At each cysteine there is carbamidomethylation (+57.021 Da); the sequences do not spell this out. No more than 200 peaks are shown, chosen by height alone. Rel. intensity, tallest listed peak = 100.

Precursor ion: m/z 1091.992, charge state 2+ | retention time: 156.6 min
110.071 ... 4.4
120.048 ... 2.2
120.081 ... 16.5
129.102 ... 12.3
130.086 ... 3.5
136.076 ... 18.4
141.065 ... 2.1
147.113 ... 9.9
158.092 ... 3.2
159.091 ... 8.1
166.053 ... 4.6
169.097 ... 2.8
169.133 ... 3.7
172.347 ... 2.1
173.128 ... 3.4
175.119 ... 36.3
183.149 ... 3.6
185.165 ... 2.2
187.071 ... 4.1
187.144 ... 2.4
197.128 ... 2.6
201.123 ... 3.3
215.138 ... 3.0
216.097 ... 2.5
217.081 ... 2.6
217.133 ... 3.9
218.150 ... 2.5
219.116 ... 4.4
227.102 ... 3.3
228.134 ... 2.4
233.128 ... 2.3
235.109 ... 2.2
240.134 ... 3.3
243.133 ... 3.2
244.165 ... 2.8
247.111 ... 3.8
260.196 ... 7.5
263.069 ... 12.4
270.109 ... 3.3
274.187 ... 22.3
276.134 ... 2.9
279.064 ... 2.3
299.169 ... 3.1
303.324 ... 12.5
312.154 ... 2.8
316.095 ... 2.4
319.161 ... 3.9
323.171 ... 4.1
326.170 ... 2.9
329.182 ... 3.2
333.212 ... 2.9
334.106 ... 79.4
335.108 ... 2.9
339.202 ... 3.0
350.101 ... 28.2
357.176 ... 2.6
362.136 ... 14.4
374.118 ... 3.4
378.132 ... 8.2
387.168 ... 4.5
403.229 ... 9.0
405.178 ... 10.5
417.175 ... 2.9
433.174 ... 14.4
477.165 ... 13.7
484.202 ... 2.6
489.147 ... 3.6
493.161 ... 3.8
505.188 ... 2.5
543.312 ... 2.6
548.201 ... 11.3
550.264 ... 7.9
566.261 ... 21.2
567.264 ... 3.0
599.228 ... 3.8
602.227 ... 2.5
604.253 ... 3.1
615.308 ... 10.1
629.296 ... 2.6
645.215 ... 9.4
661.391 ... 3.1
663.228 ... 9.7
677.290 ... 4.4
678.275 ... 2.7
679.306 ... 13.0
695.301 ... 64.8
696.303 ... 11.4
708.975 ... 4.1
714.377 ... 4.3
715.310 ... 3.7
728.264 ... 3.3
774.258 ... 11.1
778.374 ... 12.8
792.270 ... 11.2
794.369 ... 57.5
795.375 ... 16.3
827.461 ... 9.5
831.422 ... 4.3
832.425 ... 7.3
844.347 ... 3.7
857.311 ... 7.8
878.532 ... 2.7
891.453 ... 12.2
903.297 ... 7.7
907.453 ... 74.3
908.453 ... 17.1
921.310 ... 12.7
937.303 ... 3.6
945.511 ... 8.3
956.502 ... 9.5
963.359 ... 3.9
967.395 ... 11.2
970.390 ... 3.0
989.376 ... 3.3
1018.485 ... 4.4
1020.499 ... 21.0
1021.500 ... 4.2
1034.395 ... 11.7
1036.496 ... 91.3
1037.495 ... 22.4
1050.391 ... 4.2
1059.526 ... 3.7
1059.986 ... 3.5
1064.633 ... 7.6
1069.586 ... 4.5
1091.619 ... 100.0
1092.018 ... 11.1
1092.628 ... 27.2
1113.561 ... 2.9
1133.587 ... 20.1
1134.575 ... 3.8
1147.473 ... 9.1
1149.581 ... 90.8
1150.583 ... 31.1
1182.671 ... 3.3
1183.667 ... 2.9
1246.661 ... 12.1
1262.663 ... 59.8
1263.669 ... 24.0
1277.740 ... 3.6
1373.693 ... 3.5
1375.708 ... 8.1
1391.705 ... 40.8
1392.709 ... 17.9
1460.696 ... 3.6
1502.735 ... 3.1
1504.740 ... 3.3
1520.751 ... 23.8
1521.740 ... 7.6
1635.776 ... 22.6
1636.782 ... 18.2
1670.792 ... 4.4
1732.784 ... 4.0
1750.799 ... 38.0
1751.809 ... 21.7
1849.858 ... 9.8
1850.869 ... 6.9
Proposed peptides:
- ADM[Oxidation]VDDEELLELVEM[Dioxidation]EVR - 90%
Modifications: oxidation on M3 and dioxidation on M15; Elemental formula: C89H147N21O38S2; Theoretical neutral mass: 2181.9657 Da; Explained intensity: 64%; Bond coverage: 16 of 17; Precursor neutral mass: 2181.969 Da; Order not fixed by the main ion series: A1-D2
Assigned peaks:
175.12,y1
274.19,y2
403.23,y3
566.26,y4
695.30,y5
794.37,y6
907.45,y7
1036.50,y8
1149.58,y9
1262.66,y10
1391.71,y11
1520.75,y12
1635.78,y13
1750.80,y14
1849.86,y15
187.07,b2
334.11,b3
433.17,b4
548.20,b5
663.23,b6
792.27,b7
921.31,b8
1034.40,b9
1147.47,b10
158.09,y1-NH3
677.29,y5-H2O
678.28,y5-NH3
1018.49,y8-H2O
1373.69,y11-H2O
1502.74,y12-H2O
1732.78,y14-H2O
270.11,b3-CH4SO
316.10,b3-H2O
484.20,b5-CH4SO
599.23,b6-CH4SO
645.22,b6-H2O
774.26,b7-H2O
857.31,b8-CH4SO
903.30,b8-H2O
405.18,a4
1059.99,p-CH4SO++
215.14,internal-EL-CO
219.12,internal-M[Oxidation]V-CO
243.13,internal-EL
247.11,internal-M[Oxidation]V
263.07,internal-DM[Oxidation]
362.14,internal-DM[Oxidation]V
374.12,internal-DEE
477.17,internal-DM[Oxidation]VD
489.15,internal-DDEE
335.11,b3 13C
567.26,y4 13C
696.30,y5 13C
795.38,y6 13C
908.45,y7 13C
1037.50,y8 13C
1150.58,y9 13C
1263.67,y10 13C
1392.71,y11 13C
1636.78,y13 13C
1751.81,y14 13C
1850.87,y15 13C

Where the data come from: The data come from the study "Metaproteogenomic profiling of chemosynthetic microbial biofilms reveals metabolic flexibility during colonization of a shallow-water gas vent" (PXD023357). Sample conditions: organism: microbial mat metagenome (Epsilon- and Gammaproteobacteria); material: filamentous microbial biofilm; setting: shallow-water marine gas vent, about 3 m depth; extract: total protein, Laemmli buffer and urea, in-gel trypsin digest; method: label-free nanoLC-MS/MS, C18, Q Exactive HF, data-dependent acquisition. Proteins were subjected to digestion with trypsin.